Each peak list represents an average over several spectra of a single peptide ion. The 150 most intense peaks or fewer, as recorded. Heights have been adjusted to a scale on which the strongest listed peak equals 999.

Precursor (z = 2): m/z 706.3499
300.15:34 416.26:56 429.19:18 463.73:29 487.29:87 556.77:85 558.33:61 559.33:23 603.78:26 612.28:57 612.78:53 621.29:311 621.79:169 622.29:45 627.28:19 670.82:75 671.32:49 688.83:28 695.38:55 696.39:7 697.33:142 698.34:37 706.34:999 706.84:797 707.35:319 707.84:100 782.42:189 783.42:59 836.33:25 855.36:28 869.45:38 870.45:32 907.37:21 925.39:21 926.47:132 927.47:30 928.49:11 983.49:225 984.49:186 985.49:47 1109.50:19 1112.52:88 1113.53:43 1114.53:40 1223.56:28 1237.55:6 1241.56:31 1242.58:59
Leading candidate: AVEEGGSSHAALQR, probability 0.99
PTMs: none; Calculated monoisotopic mass: 1410.6852 Da; Explained intensity: 96%
Assignments: 416.26 is y3; 487.29 is y4; 558.33 is y5; 695.38 is y6; 782.42 is y7; 869.45 is y8; 926.47 is y9; 463.73 is y9++; 983.49 is y10; 1112.52 is y11; 556.77 is y11++; 1241.56 is y12; 621.29 is y12++; 670.82 is y13++; 300.15 is b3; 429.19 is b4; 925.39 is b10; 1109.50 is b12; 1237.55 is b13; 1223.56 is y12-H2O; 612.28 is y12-H2O++; 836.33 is b9-H2O; 907.37 is b10-H2O; 697.33 is precursor-H2O++; 706.34 is precursor++; 559.33 is y5 13C; 612.78 is y12-H2O++ 13C; 621.79 is y12++ 13C; 622.29 is y12++ 13C2; 671.32 is y13++ 13C; 696.39 is y6 13C; 706.84 is precursor++ 13C; 707.35 is precursor++ 13C2; 707.84 is precursor++ 13C3; 783.42 is y7 13C; 870.45 is y8 13C; 927.47 is y9 13C; 928.49 is y9 13C2; 984.49 is y10 13C; 985.49 is y10 13C2; 1113.53 is y11 13C; 1114.53 is y11 13C2

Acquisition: Source species: Zea mays. MS2 fragmentation method: CID.